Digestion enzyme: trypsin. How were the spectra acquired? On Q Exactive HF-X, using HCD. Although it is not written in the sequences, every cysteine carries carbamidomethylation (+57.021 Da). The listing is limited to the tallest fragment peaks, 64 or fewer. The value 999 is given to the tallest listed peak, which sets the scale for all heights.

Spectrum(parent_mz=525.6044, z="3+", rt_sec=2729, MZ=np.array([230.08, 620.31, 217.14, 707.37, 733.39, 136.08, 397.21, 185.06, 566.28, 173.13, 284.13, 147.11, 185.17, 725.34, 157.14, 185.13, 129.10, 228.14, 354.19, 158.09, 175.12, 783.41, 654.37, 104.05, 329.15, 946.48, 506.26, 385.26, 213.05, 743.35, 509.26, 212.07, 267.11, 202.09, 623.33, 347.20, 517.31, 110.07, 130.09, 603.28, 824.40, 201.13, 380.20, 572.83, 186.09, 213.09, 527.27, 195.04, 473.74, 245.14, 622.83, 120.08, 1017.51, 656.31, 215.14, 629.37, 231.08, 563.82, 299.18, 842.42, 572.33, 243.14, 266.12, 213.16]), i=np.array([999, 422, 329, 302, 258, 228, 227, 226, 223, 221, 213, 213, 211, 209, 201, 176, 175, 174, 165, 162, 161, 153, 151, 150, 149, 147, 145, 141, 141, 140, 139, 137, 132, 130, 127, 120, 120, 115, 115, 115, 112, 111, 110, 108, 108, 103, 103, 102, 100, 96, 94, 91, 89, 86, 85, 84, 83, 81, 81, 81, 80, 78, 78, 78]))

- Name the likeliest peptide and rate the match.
  HEIFESVINTTER - 99%

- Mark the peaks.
  110.07 imm H | 120.08 imm F | 158.09 y1-NH3 | 175.12 y1 | 267.11 b2 | 380.20 b3 | 506.26 y4 | 509.26 b4-H2O | 527.27 b4 | 603.28 y5-NH3 | 620.31 y5 | 656.31 b5 | 725.34 b6-H2O | 733.39 y6 | 743.35 b6 | 824.40 b7-H2O | 842.42 b7
Probable co-eluting peptide: DNVINAYEHAVAEK [z=3] - 147.11 y1 | 230.08 b2 | 329.15 b3 | 347.20 y3 | 517.31 y5 | 654.37 y6 | 783.41 y7 | 946.48 y8 | 1017.51 y9